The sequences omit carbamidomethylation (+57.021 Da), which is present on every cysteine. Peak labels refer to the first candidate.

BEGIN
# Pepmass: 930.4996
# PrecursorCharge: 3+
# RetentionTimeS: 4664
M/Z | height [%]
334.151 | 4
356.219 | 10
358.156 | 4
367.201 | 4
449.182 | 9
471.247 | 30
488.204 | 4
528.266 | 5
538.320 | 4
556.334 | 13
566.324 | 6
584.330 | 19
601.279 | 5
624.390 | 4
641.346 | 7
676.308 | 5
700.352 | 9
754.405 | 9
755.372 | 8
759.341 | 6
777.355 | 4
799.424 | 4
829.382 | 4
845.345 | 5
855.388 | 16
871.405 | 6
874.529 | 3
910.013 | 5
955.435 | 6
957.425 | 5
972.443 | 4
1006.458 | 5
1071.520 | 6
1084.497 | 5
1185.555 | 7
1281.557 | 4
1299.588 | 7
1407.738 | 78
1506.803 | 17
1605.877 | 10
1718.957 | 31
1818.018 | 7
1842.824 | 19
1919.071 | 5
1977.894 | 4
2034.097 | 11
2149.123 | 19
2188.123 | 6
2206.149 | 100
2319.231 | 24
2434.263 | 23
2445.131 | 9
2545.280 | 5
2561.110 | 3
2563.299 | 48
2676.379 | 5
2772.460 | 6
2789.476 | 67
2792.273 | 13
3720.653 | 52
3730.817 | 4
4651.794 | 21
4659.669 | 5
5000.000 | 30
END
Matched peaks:
2206.149	y20
1407.738	y12
2789.476	parent
2563.299	y23
1718.957	y15
471.247	b4
2319.231	y21
2149.123	y19
584.330	b5
1506.803	y13
556.334	a5
2034.097	y18
1605.877	y14
641.346	b6
1818.018	y16
1071.520	b10
566.324	b5-H2O
2188.123	y20-H2O
871.405	b8
1919.071	y17
2545.280	y23-H2O
2676.379	y24
972.443	b9
874.529	y7
Shortlist: {"LLDEIGDDTVIVVPGTYDHIHQVLK": 0.98}
Molecular formula: C126H201N31O40; Precursor mass error: +4.4 ppm; Order taken from the database: D3-E4, P14-D18, H19-K25
Likely interfering peptide: FWDLNTQTPFDEYGK (2+, m/z 930.93): b3 449.182, b5 676.308, b6 777.355, y7 855.388, b8 1006.458, y9 1084.497, y11 1299.588

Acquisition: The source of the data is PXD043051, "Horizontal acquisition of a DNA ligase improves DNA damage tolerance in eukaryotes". In terms of species, the sample is from Adineta vaga. Digestion protease: trypsin. MS instrument: timsTOF Pro.